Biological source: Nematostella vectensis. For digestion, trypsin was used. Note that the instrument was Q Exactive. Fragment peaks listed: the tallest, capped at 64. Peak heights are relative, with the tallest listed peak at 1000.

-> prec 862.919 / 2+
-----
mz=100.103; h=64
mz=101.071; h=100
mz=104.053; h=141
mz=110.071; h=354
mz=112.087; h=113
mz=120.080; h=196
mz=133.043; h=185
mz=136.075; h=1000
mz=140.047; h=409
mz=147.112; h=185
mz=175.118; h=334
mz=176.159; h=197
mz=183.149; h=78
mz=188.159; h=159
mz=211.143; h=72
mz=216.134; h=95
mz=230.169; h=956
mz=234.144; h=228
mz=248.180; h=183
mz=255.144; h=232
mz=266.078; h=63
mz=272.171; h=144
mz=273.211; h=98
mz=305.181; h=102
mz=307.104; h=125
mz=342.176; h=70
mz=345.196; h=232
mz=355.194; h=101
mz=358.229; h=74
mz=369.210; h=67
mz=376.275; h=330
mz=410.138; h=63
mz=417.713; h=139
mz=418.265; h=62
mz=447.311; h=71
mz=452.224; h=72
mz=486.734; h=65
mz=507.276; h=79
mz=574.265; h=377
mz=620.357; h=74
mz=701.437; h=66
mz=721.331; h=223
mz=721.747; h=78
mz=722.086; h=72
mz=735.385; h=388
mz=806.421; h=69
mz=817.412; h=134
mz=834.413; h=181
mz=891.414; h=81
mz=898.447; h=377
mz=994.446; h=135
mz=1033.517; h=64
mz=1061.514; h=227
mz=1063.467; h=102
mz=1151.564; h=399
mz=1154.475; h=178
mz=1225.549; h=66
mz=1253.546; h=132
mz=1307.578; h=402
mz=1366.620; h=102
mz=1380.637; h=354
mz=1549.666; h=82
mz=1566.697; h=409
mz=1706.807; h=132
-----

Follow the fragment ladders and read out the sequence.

The neutral mass of the precursor (m/z 862.919, 2+) is 1723.823 Da.

Stepping through the y ions from the C-terminus, beginning from water plus a proton (19.018):
y1 175.118: +156.100 = R
y2 272.171: +97.053 = P
y? 891.414: +619.243 = a gap (residues unknown)
y? 1151.564: +260.150 = maybe F + L/I; order not shown
y? 1380.637: +229.073 = maybe D + N; order not shown
How far from the last y ion to MH+? 344.19 = D with the terminal +229.16

b ladder, read from the N-terminal end, beginning with a proton (1.007):
b1 345.196: +344.189 = D with the terminal +229.16
b? 574.265: +229.069 = maybe D + N; order not shown
b? 721.331: +147.066 = F
b? 834.413: +113.082 = L/I
b? 994.446: +160.033 = C(+57.02)
b? 1154.475: +160.029 = C(+57.02)
b? 1253.546: +99.071 = V
b? 1366.620: +113.074 = L/I
End of the b ladder to MH+ - H2O: 340.20 = a gap (residues unknown)

b 1366.620 plus y 272.171 differs from the neutral mass plus two protons by 87.05 = S

These singly charged ions give only part of the sequence: [TMT6plex]-D<229.069>FLC[Carbamidomethyl]C[Carbamidomethyl]VLSPR. Mass does not tell L from I, so L stands for either.

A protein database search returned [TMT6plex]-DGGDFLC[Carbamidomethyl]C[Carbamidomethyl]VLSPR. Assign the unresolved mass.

GGD accounts for the 229.069 gap (calc. 229.070).
The whole peptide comes to 1723.822 Da, against 1723.823 measured.

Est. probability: 99%
Peak assignments: 112.087 immonium R-NH3; 120.080 immonium F; 133.043 immonium C(cam); 175.118 y1; 230.169 whole tag; 255.144 y2-NH3; 272.171 y2; 342.176 y3-NH3; 345.196 b1; 574.265 b4; 721.331 b5; 806.421 a6; 834.413 b6; 891.414 y7; 994.446 b7; 1151.564 y9; 1154.475 b8; 1225.549 a9; 1253.546 b9; 1366.620 b10; 1380.637 y12